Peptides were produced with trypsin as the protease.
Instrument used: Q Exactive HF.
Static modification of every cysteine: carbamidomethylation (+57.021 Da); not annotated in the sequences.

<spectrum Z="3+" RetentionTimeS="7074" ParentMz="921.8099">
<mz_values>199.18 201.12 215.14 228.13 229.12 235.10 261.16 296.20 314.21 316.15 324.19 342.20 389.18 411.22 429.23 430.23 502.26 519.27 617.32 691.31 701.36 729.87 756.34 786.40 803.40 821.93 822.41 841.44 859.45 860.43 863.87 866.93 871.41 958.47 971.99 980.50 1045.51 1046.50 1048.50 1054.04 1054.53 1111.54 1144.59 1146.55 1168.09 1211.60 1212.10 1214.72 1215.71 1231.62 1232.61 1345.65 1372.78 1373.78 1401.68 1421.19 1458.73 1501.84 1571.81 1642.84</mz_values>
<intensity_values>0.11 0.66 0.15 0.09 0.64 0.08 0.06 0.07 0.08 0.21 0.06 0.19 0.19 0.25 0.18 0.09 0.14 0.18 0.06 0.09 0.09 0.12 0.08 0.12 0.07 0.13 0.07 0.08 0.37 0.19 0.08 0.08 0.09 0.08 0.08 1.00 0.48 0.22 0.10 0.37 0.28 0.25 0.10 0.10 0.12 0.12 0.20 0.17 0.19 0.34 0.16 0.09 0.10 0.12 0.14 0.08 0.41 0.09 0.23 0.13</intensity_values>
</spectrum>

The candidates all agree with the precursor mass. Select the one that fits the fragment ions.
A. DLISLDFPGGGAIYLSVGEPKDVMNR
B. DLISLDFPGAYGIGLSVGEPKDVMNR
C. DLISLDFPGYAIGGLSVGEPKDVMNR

Option: C; peptide: DLISLDFPGYAIGGLSVGEPKDVMNR. b and y ions matched in the spectrum: 14 for A, 17 for B and 21 for C.

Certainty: secure, 99%
Interpreted peaks:
519.27,y4
859.45,y7
430.23,y7^2+
1045.51,y9
1144.59,y10
1231.62,y11
701.36,y13^2+
1458.73,y14
729.87,y14^2+
1571.81,y15
786.40,y15^2+
1642.84,y16
821.93,y16^2+
980.50,y19^2+
1054.04,y20^2+
1111.54,y21^2+
1168.09,y22^2+
1211.60,y23^2+
229.12,b2
342.20,b3
429.23,b4
841.44,y7-H2O
971.99,y19-NH3^2+
324.19,b3-H2O
411.22,b4-H2O
1401.68,b14-H2O
201.12,a2
314.21,a3
228.13,int(IGG)
316.15,int(SLD)
389.18,int(PGYA)
502.26,int(PGYAI)
1212.10,y23^2+ M+1